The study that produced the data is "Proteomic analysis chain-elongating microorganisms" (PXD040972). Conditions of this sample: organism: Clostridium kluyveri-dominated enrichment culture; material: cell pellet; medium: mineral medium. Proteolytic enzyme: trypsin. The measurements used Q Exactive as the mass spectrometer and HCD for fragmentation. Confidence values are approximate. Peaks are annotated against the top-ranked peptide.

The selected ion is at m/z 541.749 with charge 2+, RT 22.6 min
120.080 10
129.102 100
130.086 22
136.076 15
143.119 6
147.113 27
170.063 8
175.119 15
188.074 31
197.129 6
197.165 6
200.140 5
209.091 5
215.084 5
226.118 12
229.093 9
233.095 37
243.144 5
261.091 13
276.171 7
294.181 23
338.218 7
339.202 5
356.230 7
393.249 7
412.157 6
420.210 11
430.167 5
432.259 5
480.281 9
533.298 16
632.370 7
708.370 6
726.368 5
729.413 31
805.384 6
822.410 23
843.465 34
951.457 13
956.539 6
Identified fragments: 147.113 y1 +K; 294.181 y2 +F; 393.249 y3 +V; 480.281 y4 +S; 708.370 y6 +NN; 822.410 y7 +N; 951.457 y8 +E; 261.091 b2 +ME; 129.102 y1-H2O; 130.086 y1-NH3; 276.171 y2-H2O; 805.384 y7-NH3; 233.095 a2; 430.167 NNNS internal; 120.080 imm(F)
Sequences that fit:
1. MENNNSVFK, 99%
Modifications: none
Backbone bonds with an ion: 7 of 8
Residues whose order the peaks leave open: none